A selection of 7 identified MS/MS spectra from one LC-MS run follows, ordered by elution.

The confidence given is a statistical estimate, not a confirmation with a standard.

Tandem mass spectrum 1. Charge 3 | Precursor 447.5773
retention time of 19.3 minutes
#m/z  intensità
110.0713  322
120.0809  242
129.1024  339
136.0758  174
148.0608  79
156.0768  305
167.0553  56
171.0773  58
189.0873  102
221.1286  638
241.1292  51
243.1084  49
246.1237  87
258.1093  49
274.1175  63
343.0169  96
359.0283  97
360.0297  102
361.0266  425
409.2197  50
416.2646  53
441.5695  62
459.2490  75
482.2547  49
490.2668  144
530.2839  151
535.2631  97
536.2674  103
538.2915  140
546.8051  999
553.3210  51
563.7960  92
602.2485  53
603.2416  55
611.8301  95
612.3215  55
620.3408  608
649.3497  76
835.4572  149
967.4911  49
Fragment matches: 110.0713: H immonium; 120.0809: F immonium; 221.1286: a2; 416.2646: y3; 441.5695: p-H2O+++; 536.2674: int. NHRQ; 538.2915: y9-NH3++; 546.8051: y9++; 553.3210: y4; 611.8301: y10-NH3++; 620.3408: y10++; 835.4572: y7
Potential peptides:
#1 TFTRPANHRQL, probability 99%

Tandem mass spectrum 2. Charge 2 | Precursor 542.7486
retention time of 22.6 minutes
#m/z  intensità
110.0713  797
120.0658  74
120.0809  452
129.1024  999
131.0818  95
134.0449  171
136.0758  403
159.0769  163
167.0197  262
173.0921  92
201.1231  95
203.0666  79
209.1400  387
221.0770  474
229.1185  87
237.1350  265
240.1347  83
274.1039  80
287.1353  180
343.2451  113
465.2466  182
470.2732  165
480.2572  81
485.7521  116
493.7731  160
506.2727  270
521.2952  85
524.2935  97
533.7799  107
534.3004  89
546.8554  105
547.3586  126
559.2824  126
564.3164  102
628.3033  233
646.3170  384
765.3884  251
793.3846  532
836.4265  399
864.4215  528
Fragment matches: 120.0809: F immonium; 134.0449: y1; 203.0666: y2-H2O; 221.0770: y2; 274.1039: y3-H2O; 559.2824: b5; 628.3033: b6-H2O; 646.3170: b6; 765.3884: a7; 793.3846: b7; 836.4265: a8; 864.4215: b8
Potential peptides:
#1 RTATESFASD, probability 99%

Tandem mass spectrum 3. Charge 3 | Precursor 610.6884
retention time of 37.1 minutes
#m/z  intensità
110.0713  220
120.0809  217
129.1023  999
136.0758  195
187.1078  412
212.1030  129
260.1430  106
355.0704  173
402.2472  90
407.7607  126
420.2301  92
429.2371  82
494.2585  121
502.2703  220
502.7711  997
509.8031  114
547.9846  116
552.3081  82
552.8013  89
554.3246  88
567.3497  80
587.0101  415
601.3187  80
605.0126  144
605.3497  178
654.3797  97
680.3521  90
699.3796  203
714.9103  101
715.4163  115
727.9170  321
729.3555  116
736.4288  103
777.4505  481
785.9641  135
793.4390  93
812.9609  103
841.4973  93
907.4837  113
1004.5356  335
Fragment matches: 120.0809: F immonium; 260.1430: b2; 402.2472: y4; 509.8031: b8++; 554.3246: y10-NH3++; 605.0126: p-NH3+++; 605.3497: b5; 654.3797: y12-NH3++; 699.3796: y7; 714.9103: b12++; 715.4163: b12++ M+1; 727.9170: y13-NH3++; 736.4288: y13++; 777.4505: y14-NH3++; 785.9641: y14++; 812.9609: b14-NH3++; 841.4973: y15-NH3++
Potential peptides:
#1 MKVFVTRRIPAEGRVA, probability 90%

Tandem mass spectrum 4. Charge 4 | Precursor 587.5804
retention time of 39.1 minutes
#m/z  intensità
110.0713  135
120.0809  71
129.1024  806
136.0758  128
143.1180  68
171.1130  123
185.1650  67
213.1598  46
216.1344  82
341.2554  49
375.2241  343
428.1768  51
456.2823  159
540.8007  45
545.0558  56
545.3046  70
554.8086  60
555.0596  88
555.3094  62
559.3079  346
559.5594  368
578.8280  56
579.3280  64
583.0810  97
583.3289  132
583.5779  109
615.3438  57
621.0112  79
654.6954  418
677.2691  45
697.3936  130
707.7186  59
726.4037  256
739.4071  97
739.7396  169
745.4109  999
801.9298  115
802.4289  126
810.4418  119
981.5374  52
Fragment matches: 136.0758: Y immonium; 143.1180: a2; 171.1130: b2; 216.1344: int. SK; 545.0558: y19++++; 545.3046: y19++++ M+1; 559.3079: y20++++; 559.5594: y20++++ M+1; 583.0810: p-H2O++++; 583.3289: p-NH3++++; 583.5779: p-NH3++++ M+1; 615.3438: b6; 621.0112: y16+++; 654.6954: y17+++; 697.3936: y18+++; 726.4037: y19+++; 739.4071: b20+++; 739.7396: b20+++ M+1; 745.4109: y20+++; 801.9298: y14-NH3++; 802.4289: y14-NH3++ M+1; 810.4418: y14++; 981.5374: y17++
Potential peptides:
#1 IGSKTQIPTQRYGRRPYGVGL, probability 90%

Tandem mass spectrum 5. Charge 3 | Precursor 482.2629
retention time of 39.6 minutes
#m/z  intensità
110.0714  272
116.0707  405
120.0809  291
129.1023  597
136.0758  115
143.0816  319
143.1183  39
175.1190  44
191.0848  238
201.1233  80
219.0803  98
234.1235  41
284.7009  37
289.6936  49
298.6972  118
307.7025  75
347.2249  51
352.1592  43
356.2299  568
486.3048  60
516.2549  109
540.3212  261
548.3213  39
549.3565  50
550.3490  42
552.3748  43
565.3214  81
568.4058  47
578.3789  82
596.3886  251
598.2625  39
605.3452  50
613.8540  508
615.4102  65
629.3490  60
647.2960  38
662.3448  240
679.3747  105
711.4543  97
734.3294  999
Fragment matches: 116.0707: y1; 120.0809: F immonium; 191.0848: a2; 219.0803: b2; 298.6972: y5-H2O++; 307.7025: y5++; 347.2249: y6-H2O++; 356.2299: y6++; 486.3048: y4; 516.2549: int. FPRD; 540.3212: y9++; 596.3886: y5-H2O; 605.3452: y10-NH3++; 613.8540: y10++; 679.3747: y11++; 711.4543: y6; 734.3294: b6
Potential peptides:
#1 SMFPRDPKRLTP, probability 99%

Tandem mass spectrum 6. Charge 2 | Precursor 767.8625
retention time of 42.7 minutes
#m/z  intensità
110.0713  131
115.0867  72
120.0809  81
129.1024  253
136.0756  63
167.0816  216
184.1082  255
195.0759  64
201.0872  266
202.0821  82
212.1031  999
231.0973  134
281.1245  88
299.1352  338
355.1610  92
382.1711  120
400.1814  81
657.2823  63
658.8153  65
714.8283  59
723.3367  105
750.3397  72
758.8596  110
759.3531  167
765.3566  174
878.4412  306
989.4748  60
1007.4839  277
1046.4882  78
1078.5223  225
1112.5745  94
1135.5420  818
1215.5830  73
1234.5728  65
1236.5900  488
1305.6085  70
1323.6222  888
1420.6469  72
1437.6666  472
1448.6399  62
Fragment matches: 184.1082: a2; 195.0759: b2-NH3; 201.0872: y2-H2O; 202.0821: int. NS; 212.1031: b2; 231.0973: int. TE; 281.1245: b3-H2O; 299.1352: b3; 382.1711: b4-H2O; 400.1814: b4; 657.2823: b7; 658.8153: b13++; 714.8283: b14-NH3++; 723.3367: b14++; 758.8596: p-H2O++; 759.3531: p-NH3++; 765.3566: y7; 878.4412: y8; 989.4748: y9-H2O; 1007.4839: y9; 1078.5223: y10; 1112.5745: b11; 1135.5420: y11; 1215.5830: b12; 1236.5900: y12; 1305.6085: y13-H2O; 1323.6222: y13; 1420.6469: y14-NH3; 1437.6666: y14
Potential peptides:
#1 PNSTGAEIRSVCTEA, probability 99%

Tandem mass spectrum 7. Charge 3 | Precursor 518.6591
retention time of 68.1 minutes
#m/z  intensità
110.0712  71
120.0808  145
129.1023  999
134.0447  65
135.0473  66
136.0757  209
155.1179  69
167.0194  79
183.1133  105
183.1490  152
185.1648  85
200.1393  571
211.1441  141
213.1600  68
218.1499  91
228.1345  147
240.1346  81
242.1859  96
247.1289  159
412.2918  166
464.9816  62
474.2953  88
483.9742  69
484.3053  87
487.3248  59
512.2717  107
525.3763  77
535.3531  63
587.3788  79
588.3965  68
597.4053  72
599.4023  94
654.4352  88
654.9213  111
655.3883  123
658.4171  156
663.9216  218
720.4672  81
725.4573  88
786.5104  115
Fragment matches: 134.0447: y1; 185.1648: int. VL-CO; 200.1393: a2; 213.1600: int. VL; 228.1345: b2; 242.1859: int. LK; 247.1289: y2; 412.2918: int. KGLL; 474.2953: y4; 484.3053: b9++; 535.3531: y10++; 587.3788: y5; 599.4023: y11++; 654.4352: b12++; 654.9213: y12-H2O++; 655.3883: b6; 658.4171: y6; 663.9216: y12++; 720.4672: y13++; 786.5104: y7
Potential peptides:
#1 NLEKGLLKALKVLD, probability 99%

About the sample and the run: Species listed for the study: Escherichia coli and Homo sapiens. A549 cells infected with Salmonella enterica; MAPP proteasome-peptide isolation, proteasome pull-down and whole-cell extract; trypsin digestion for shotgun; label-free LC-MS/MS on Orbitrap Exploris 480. Conditions of this sample: strain: A549; material: cells. The peptides were not produced by a protease digestion step. Fragmentation was carried out by HCD, with Orbitrap Exploris 480 as the instrument.